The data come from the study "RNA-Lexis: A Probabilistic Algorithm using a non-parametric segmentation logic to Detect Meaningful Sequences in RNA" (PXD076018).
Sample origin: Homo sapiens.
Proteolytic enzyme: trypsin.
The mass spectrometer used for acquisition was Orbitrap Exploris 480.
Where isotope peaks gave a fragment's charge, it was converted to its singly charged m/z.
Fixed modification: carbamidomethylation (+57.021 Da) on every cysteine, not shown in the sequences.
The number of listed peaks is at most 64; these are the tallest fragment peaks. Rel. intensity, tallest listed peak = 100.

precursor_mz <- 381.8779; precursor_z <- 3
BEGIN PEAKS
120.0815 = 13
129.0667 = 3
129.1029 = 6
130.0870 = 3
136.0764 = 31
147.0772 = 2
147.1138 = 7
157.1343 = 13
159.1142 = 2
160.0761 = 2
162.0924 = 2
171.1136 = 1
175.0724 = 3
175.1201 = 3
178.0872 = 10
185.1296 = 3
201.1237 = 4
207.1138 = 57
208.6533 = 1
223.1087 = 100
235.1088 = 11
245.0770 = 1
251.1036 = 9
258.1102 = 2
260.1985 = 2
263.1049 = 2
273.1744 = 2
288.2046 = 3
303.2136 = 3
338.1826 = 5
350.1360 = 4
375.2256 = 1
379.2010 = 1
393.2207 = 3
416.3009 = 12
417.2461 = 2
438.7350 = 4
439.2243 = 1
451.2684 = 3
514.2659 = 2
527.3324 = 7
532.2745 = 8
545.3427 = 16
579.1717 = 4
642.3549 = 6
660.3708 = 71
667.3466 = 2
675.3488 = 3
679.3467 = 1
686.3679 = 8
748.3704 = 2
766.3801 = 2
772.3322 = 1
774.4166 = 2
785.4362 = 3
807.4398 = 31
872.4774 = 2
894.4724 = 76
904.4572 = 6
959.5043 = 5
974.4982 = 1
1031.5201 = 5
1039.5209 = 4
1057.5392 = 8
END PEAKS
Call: ALSSVGLHMTK
Confidence: probable
Monoisotopic mass: 1142.6118 Da
Share of listed intensity explained: 9%
Bond coverage: 6 of 10
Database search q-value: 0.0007
Protein match: Spliceosome associated factor 3, U4/U6 recycling protein (SART3, Q15020)
Precursor neutral mass: 1142.612 Da
Residues whose order the peaks leave open: A1-L2, G6-H8, M9-T10
Explained peaks: [(129.1029, "y1-H2O"), (130.0870, "y1-NH3"), (147.1138, "y1"), (157.1343, "a2"), (185.1296, "b2"), (379.2010, "y3"), (393.2207, "y7 2+"), (686.3679, "y6"), (785.4362, "y7"), (872.4774, "y8"), (959.5043, "y9")]